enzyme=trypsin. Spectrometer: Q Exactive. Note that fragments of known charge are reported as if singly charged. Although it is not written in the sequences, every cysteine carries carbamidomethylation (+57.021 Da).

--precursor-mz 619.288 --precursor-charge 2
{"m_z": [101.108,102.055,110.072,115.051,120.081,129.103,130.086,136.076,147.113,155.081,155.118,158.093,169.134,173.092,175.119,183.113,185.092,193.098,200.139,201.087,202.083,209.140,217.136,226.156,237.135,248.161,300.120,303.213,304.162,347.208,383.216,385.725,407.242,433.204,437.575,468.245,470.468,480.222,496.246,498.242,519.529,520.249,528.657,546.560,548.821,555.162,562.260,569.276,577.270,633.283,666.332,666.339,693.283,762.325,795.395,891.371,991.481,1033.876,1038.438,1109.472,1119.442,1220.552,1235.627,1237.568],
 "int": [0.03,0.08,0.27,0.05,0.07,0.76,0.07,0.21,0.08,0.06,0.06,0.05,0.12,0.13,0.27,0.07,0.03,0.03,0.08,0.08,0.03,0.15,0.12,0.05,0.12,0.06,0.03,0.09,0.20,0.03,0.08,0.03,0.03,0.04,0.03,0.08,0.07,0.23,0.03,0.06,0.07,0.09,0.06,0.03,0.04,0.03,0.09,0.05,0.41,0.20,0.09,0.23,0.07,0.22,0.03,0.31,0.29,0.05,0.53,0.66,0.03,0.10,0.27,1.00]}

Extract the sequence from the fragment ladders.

From precursor m/z 619.288 and charge 2+, the neutral mass comes to 1236.561 Da.

The y ladder begins at 19.018 (water plus a proton) and is read from the C-terminus:
y1 175.119: +156.101 = R
y2 304.162: +129.043 = E
y3 433.204: +129.042 = E
y5 633.283: +200.079 = possibly A + E (order not shown)
y6 762.325: +129.042 = E
y7 891.371: +129.046 = E
y8 1038.438: +147.067 = F
y9 1109.472: +71.034 = A
Step from the final y ion to the whole peptide (MH+): 128.10 = K

The b ladder begins at 1.007 (a proton) and is read from the N-terminus:
b2 200.139: +199.132 = possibly A + K (order not shown)
b3 347.208: +147.069 = F

Putting the steps together: KAFEE[200.079]EER. This is not a full sequence.

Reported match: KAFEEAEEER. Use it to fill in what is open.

200.079 = AE (calculated 200.080)
Peptide mass: 1236.562 Da (calculated).

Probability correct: 99%
Assigned peaks: {"101.108": "a1", "102.055": "imm. E", "120.081": "imm. F", "158.093": "y1-NH3", "175.119": "y1", "183.113": "b2-NH3", "200.139": "b2", "304.162": "y2", "347.208": "b3", "433.204": "y3", "633.283": "y5", "762.325": "y6", "891.371": "y7", "1038.438": "y8", "1109.472": "y9", "1237.568": "precursor"}